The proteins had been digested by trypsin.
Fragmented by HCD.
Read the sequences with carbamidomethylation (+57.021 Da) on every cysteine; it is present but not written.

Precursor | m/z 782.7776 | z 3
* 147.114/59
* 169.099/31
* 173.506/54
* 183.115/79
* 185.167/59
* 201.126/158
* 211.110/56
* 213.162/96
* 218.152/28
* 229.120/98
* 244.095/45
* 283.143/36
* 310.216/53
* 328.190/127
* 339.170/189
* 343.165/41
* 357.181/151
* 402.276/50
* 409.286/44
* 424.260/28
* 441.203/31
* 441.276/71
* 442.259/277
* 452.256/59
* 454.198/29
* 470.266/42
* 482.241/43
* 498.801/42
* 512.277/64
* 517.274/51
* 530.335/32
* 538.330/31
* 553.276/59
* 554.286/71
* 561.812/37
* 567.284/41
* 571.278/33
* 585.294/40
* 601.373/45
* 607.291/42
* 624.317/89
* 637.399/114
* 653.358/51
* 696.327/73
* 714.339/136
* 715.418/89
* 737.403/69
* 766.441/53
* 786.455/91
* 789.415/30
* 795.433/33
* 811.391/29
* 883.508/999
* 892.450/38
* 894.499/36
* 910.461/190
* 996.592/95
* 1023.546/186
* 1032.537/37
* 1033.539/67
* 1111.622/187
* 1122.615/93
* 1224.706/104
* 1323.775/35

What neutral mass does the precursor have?
2345.311 Da, where the mass equals 3 times (m/z − 1.00728).

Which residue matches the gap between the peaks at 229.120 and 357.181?
The difference is 128.061, which corresponds to glutamine (Q), residue mass 128.059.

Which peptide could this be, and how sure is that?
EVQIDEPVLVLDLPANAQAAIK (firm, 99%)

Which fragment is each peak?
mz,ion
147.11,y1+
402.28,y4+
530.34,y5+
601.37,y6+
715.42,y7+
786.46,y8+
883.51,y9+
442.26,y9++
996.59,y10+
498.80,y10++
1111.62,y11+
1224.71,y12+
1323.78,y13+
229.12,b2+
357.18,b3+
470.27,b4+
585.29,b5+
714.34,b6+
811.39,b7+
910.46,b8+
1023.55,b9+
1122.62,b10+
211.11,b2-H2O+
339.17,b3-H2O+
452.26,b4-H2O+
567.28,b5-H2O+
696.33,b6-H2O+
892.45,b8-H2O+
201.13,a2+
169.10,int PA
185.17,int VL-CO
213.16,int VL
283.14,int PAN
310.22,int PVL
328.19,int VLD
409.29,int PVLV
441.20,int DEPV
441.28,int LVLD
482.24,int PANAQ
553.28,int PANAQA
637.40,int PVLVLD

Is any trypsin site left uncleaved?
No.

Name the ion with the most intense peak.
Ion: y9+. m/z: 883.508. Corresponds to the last 9 residues (PANAQAAIK), charge 1+.

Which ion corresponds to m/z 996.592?
That's y10+ at m/z 996.592, in other words the last 10 residues (LPANAQAAIK), charge 1+.

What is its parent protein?
5-methyltetrahydropteroyltriglutamate--homocysteine methyltransferase (MET6, P05694), residues 211 to 232.